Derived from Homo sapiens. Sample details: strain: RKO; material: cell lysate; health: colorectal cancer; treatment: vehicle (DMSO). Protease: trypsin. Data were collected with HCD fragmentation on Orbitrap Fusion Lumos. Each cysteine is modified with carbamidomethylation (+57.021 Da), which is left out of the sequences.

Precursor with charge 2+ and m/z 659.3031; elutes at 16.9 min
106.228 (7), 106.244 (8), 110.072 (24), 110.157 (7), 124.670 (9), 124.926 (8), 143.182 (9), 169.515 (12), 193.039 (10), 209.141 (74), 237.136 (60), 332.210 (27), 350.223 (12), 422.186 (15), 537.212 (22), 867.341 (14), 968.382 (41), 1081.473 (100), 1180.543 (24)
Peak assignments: 422.186 y3; 537.212 y4; 867.341 y8; 968.382 y9; 1081.473 y10; 1180.543 y11; 237.136 b2; 350.223 b3; 332.210 b3-18; 209.141 a2; 110.072 H immonium
Likeliest peptide: HVLTGSADN(+0.98)SCR (0.99)
PTMs: deamidation on N9; Formula: C51H84N18O21S; Mass error: +10.4 ppm; Intensity explained: 85%; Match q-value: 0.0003; From protein: Eukaryotic translation initiation factor 3 subunit I (EIF3I, Q13347); Location: 66-77; Species: Homo sapiens; Residues whose order the peaks leave open: G5-D8, S10-R12